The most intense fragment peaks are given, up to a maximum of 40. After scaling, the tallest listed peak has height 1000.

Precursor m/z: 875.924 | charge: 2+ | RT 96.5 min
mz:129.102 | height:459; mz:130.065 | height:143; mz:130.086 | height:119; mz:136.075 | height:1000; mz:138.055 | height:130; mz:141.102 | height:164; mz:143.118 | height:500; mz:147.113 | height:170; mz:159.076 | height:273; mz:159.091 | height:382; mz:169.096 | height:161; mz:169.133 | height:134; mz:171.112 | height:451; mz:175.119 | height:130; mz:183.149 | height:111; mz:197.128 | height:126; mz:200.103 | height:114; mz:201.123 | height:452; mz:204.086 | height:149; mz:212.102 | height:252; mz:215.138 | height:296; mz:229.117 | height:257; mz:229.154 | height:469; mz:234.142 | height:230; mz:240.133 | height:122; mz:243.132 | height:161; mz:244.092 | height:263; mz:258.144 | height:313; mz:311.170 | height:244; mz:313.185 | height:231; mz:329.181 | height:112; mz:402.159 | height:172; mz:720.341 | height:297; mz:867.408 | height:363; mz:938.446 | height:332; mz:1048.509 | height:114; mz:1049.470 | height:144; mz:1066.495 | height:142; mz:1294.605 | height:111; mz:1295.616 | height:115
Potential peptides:
* VASAQDLQAFEDELSK (0.90)
Modified residues: none
Formula: C75H119N19O29
Theoretical neutral mass: 1749.8421 Da
Matched intensity: 47%
Taxon: Danio rerio
Neutral mass: 1749.833 Da
Residues whose order the peaks leave open: V1-A2, D6-L7, E11-L14
Peak identities: {"y1": 147.113, "y2": 234.142, "y6": 720.341, "y7": 867.408, "y8": 938.446, "y9": 1066.495, "y11": 1294.605, "b2": 171.112, "b3": 258.144, "b4": 329.181, "y1-H2O": 129.102, "y1-NH3": 130.086, "y9-NH3": 1049.470, "b3-H2O": 240.133, "b4-H2O": 311.170, "a2": 143.118, "LQA internal": 313.185, "SAQD internal": 402.159, "y11 isotope": 1295.616}

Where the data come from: Taxon: Danio rerio. Experimental condition: material: whole larvae; time: 6 days post fertilization. Digestion was done with trypsin. Instrument for these spectra: Q Exactive.